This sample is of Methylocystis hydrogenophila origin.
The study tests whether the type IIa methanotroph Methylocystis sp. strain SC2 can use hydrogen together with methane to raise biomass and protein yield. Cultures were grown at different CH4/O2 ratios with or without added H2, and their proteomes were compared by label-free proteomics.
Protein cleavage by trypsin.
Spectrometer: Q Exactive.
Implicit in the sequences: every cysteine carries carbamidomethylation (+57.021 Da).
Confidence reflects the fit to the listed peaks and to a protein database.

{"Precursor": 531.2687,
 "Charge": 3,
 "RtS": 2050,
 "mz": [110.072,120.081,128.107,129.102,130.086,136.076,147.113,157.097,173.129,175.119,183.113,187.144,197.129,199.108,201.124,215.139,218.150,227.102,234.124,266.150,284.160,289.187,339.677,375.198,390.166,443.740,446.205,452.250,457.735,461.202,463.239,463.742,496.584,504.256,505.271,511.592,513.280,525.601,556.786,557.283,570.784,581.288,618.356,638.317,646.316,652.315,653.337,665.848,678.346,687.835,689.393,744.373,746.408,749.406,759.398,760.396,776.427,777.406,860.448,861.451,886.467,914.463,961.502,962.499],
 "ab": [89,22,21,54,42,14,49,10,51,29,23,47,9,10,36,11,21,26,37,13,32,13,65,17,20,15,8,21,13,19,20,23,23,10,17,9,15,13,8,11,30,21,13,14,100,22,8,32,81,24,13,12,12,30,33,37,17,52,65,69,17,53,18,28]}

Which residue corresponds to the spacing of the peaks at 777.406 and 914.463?
The residue mass of histidine (H) is 137.059, which matches the gap of 137.057.

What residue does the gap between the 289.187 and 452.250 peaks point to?
The residue matching the gap of 163.063 is tyrosine (Y), residue mass 163.063.

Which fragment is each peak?
y(1) 147.11
y(2) 218.15
y(3) 289.19
y(4) 452.25
y(11)²⁺ 665.85
b(4) 581.29
b(6) 777.41
b(7) 914.46
b(7)²⁺ 457.74
b(9)²⁺ 570.78
b(10)²⁺ 652.32
b(11)²⁺ 687.84
y(1)-H2O 129.10
y(1)-NH3 130.09
y(2)-NH3 201.12
b(6)-H2O 759.40
a(2) 234.12
a(6) 749.41
a(7) 886.47
prec-NH3³⁺ 525.60
PV internal 197.13
PE-CO internal 199.11
PE internal 227.10
PEY internal 390.17
PEYA internal 461.20
Imm-H 110.07
Imm-F 120.08
Imm-Y 136.08

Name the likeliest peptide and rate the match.
NFYRPVHPEYAAK [90%]

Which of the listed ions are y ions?
y1, y2, y3, y4 and y11.